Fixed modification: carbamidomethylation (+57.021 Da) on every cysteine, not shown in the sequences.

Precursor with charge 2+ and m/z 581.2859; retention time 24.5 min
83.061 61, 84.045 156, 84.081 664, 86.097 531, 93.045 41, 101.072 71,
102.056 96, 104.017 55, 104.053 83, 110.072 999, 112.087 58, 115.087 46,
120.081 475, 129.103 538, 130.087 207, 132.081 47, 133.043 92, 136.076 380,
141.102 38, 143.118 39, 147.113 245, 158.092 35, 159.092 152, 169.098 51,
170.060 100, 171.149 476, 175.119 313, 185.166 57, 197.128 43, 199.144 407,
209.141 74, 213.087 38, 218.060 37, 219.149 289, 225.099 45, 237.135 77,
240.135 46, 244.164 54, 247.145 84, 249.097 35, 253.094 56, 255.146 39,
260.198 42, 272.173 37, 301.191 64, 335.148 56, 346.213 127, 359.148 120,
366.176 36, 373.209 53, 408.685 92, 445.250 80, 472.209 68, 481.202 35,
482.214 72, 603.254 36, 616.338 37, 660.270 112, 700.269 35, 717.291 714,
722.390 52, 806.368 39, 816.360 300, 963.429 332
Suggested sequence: VVFVGGMHCR
Est. probability: 0.99
Bond coverage: 8 of 9; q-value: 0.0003; From protein: glucuronosyltransferase (M513_02687, A0A085MH87); Location: 271-280; Taxon: Trichuris suis
Annotation:
83.061 61 = unknown, 84.045 156 = unknown, 84.081 664 = unknown, 86.097 531 = unknown, 93.045 41 = unknown, 101.072 71 = unknown,
102.056 96 = unknown, 104.017 55 = unknown, 104.053 83 = immonium M, 110.072 999 = immonium H, 112.087 58 = immonium R-17, 115.087 46 = unknown,
120.081 475 = immonium F, 129.103 538 = unknown, 130.087 207 = unknown, 132.081 47 = unknown, 133.043 92 = immonium C(cam), 136.076 380 = unknown,
141.102 38 = unknown, 143.118 39 = unknown, 147.113 245 = unknown, 158.092 35 = y1-17, 159.092 152 = unknown, 169.098 51 = unknown,
170.060 100 = unknown, 171.149 476 = a2, 175.119 313 = y1, 185.166 57 = unknown, 197.128 43 = unknown, 199.144 407 = b2,
209.141 74 = unknown, 213.087 38 = unknown, 218.060 37 = unknown, 219.149 289 = VF-28 internal, 225.099 45 = unknown, 237.135 77 = unknown,
240.135 46 = unknown, 244.164 54 = unknown, 247.145 84 = VF internal, 249.097 35 = unknown, 253.094 56 = unknown, 255.146 39 = unknown,
260.198 42 = unknown, 272.173 37 = unknown, 301.191 64 = unknown, 335.148 56 = y2, 346.213 127 = b3, 359.148 120 = y6^2,
366.176 36 = unknown, 373.209 53 = unknown, 408.685 92 = y7^2, 445.250 80 = unknown, 472.209 68 = y3, 481.202 35 = unknown,
482.214 72 = y8^2, 603.254 36 = y4, 616.338 37 = unknown, 660.270 112 = y5, 700.269 35 = y6-17, 717.291 714 = y6,
722.390 52 = unknown, 806.368 39 = unknown, 816.360 300 = y7, 963.429 332 = y8

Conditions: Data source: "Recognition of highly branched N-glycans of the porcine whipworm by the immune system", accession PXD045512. The analysed material came from Trichuris suis. Enzymatic digestion was performed using trypsin. For these measurements the instrument was Q Exactive.